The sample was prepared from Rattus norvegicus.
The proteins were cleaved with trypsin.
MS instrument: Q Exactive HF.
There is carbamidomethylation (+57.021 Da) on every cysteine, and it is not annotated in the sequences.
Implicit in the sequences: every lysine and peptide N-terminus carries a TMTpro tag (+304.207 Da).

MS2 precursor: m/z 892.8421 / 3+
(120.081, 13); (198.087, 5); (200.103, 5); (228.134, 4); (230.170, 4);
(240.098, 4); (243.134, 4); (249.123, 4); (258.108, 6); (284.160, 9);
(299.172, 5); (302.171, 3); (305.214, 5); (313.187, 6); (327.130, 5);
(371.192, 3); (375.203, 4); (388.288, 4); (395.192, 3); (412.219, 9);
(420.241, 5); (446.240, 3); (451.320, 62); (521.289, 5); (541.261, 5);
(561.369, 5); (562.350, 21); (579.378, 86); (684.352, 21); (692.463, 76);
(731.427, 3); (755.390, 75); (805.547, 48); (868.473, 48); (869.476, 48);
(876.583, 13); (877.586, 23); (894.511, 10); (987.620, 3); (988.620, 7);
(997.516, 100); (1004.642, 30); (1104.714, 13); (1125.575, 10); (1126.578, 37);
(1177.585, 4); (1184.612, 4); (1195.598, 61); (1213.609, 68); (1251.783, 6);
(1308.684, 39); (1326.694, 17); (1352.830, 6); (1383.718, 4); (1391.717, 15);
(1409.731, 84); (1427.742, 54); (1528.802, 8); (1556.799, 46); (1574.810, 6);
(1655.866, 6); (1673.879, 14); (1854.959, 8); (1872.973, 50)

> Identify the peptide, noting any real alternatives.
DTYALEQSLTFVQALIQK [confident, 99%]

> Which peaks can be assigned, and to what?
997.516 b6, 579.378 y2, 692.463 y3, 755.390 b4, 451.320 y1, 869.476 b5 iso1, 868.473 b5, 805.547 y4, 1004.642 y6, 562.350 y2-NH3, 684.352 b3, 120.081 imm. F, 876.583 y5, 1125.575 b7, 284.160 int SLT-H2O, 1854.959 b14-NH3, 313.187 int QAL, 258.108 int EQ, 305.214 intact tag, 299.172 int VQA, 521.289 b2, 420.241 b1, 200.103 int QA, 561.369 y2-H2O, 249.123 int TF, 375.203 int FVQ, 240.098 int EQ-H2O, 228.134 int VQ, 243.134 int LE, 987.620 y6-NH3, 446.240 int FVQA, 371.192 int LEQ, 302.171 int SLT

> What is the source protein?
Metabotropic glutamate receptor 7 (Grm7, P35400), residues 112 to 129.

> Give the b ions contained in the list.
b1, b2, b3, b4, b5, b6 and b7.

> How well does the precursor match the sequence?
The error is +0.5 ppm relative to the theoretical m/z of 892.8416.

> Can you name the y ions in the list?
y1, y2, y3, y4, y5 and y6.